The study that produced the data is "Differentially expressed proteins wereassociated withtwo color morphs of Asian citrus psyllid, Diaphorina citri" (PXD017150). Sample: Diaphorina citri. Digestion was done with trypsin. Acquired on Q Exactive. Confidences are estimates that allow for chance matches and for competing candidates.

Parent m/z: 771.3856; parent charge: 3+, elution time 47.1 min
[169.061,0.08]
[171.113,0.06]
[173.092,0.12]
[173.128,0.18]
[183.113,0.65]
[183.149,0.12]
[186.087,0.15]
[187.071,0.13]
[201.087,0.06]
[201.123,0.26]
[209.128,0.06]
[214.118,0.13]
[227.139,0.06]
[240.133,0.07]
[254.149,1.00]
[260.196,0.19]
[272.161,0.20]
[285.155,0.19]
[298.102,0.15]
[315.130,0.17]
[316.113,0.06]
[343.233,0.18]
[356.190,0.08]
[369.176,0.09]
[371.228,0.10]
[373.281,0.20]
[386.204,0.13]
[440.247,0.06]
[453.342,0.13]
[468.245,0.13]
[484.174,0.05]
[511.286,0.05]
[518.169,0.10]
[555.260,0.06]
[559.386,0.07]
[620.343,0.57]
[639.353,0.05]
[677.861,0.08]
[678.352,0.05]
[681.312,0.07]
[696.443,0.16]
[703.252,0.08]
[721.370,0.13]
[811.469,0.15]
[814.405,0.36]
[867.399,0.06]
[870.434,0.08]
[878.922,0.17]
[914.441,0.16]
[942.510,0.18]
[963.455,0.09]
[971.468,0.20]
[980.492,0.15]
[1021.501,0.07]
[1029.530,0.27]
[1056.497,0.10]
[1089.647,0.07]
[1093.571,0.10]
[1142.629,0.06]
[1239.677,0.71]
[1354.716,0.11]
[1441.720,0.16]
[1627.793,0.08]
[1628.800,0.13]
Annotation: {"b3-H2O": 254.149, "y11": 1239.677, "b2-H2O": 183.113, "y11^2+": 620.343, "y15^2+": 814.405, "y9": 1029.530, "b2": 201.123, "y3": 373.281, "y18^2+": 971.468, "b3": 272.161, "y2": 260.196, "internal AVN": 285.155, "y8": 942.510, "a4": 343.233, "a2": 173.128, "internal NAE": 315.130, "y16^2+": 878.922, "y17^2+": 914.441, "y13": 1441.720, "y6": 696.443, "internal EGE-H2O": 298.102, "internal NA": 186.087, "y7": 811.469, "y15 iso1": 1628.800, "internal VN": 214.118, "y13^2+": 721.370, "internal TAVN": 386.204, "b5-NH3": 468.245, "internal EG": 187.071, "internal TA": 173.092, "y12": 1354.716, "y20^2+": 1056.497, "b4": 371.228, "internal EG-H2O": 169.061, "y15": 1627.793, "internal AVNA": 356.190, "y12^2+": 677.861, "y5": 559.386, "internal AV": 171.113, "y10": 1142.629, "internal AE": 201.087, "internal EGE": 316.113}
First choice: VTAVNAEGESDPLSMDHSVLIK (99%)
Chemical formula: C98H162N26O36S | Calculated mass: 2311.1366 Da | Protein: LOW QUALITY PROTEIN: twitchin-like (LOC103512392, A0A3Q0IZK0) | Species: Diaphorina citri